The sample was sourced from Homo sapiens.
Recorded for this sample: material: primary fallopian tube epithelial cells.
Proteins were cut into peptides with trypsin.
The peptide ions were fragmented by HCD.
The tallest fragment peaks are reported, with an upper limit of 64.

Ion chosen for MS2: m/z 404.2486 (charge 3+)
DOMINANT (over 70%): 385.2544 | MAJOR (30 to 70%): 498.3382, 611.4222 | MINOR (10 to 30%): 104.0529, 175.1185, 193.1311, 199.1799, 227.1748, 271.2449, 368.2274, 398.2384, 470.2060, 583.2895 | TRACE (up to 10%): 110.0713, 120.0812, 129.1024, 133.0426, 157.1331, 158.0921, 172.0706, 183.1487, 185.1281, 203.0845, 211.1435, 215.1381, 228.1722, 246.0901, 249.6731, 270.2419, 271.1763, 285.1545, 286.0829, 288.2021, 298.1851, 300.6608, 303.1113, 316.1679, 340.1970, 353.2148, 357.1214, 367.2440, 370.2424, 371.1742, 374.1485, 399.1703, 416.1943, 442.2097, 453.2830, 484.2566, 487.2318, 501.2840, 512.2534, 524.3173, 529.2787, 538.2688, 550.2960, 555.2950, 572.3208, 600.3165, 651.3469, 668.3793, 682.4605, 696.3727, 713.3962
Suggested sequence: LIGNMALLPIR (almost certain)
Modifications: none
Molecular formula: C55H99N15O13S
Calculated mass: 1209.7267 Da
Share of listed intensity explained: 81%
Protein's organism: Homo sapiens
Observed mass: 1209.724 Da
Explained peaks: {"y1": 175.1185, "y2": 288.2021, "y3": 385.2544, "y3^2+": 193.1311, "y4": 498.3382, "y4^2+": 249.6731, "y5": 611.4222, "y6": 682.4605, "b2": 227.1748, "b4": 398.2384, "b5": 529.2787, "b6": 600.3165, "b7": 713.3962, "y1-NH3": 158.0921, "y2-NH3": 271.1763, "y3-H2O": 367.2440, "y3-NH3": 368.2274, "b5-NH3": 512.2534, "b6-NH3": 583.2895, "b7-NH3": 696.3727, "a2": 199.1799, "a4": 370.2424, "a5": 501.2840, "a6": 572.3208, "internal AL-CO": 157.1331, "internal GN": 172.0706, "internal LP-CO": 183.1487, "internal AL": 185.1281, "internal MA": 203.0845, "internal LP": 211.1435, "internal NM": 246.0901, "internal IGN": 285.1545, "internal GNM": 303.1113, "internal MAL": 316.1679, "internal GNMA": 374.1485, "internal IGNM": 416.1943, "Imm-M": 104.0529}